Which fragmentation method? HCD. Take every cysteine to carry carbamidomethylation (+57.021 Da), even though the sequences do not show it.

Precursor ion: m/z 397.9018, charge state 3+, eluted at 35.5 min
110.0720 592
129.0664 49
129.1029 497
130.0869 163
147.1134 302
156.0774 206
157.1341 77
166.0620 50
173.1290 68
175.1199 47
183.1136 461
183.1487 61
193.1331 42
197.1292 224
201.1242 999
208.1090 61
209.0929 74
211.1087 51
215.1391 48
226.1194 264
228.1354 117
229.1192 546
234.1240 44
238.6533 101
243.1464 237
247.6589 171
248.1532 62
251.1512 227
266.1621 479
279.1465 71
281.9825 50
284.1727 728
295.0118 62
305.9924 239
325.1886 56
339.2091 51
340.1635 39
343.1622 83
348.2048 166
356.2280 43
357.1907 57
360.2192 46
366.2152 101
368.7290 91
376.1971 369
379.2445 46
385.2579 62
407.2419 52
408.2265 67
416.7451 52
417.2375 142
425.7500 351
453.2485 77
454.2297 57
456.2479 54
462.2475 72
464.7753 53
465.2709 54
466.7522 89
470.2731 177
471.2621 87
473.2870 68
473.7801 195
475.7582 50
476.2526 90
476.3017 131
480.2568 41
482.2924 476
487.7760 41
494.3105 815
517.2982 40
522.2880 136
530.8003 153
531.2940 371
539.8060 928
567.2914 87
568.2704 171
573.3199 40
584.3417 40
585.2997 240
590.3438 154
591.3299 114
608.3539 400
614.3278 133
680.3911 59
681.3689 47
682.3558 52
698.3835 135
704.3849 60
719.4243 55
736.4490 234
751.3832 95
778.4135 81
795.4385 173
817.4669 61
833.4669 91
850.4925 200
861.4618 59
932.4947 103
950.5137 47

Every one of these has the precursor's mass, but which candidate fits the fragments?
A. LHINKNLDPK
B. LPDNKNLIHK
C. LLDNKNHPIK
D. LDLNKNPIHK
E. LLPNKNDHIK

Choice D (LDLNKNPIHK).

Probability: 99%
Annotated peaks:
* 147.11 = y1
* 284.17 = y2
* 494.31 = y4
* 247.66 = y4++
* 608.35 = y5
* 736.45 = y6
* 368.73 = y6++
* 850.49 = y7
* 425.75 = y7++
* 482.29 = y8++
* 539.81 = y9++
* 229.12 = b2
* 456.25 = b4
* 584.34 = b5
* 698.38 = b6
* 795.44 = b7
* 129.10 = y1-H2O
* 130.09 = y1-NH3
* 266.16 = y2-H2O
* 379.24 = y3-H2O
* 476.30 = y4-H2O
* 591.33 = y5-NH3
* 719.42 = y6-NH3
* 360.22 = y6-NH3++
* 833.47 = y7-NH3
* 417.24 = y7-NH3++
* 473.78 = y8-NH3++
* 530.80 = y9-H2O++
* 531.29 = y9-NH3++
* 211.11 = b2-H2O
* 778.41 = b7-NH3
* 201.12 = a2
* 228.14 = internal-LN
* 243.15 = internal-NK
* 251.15 = internal-IH
* 325.19 = internal-NPI
* 343.16 = internal-DLN
* 348.20 = internal-PIH
* 356.23 = internal-LNK
* 357.19 = internal-NKN
* 462.25 = internal-NPIH
* 470.27 = internal-LNKN
* 110.07 = immonium H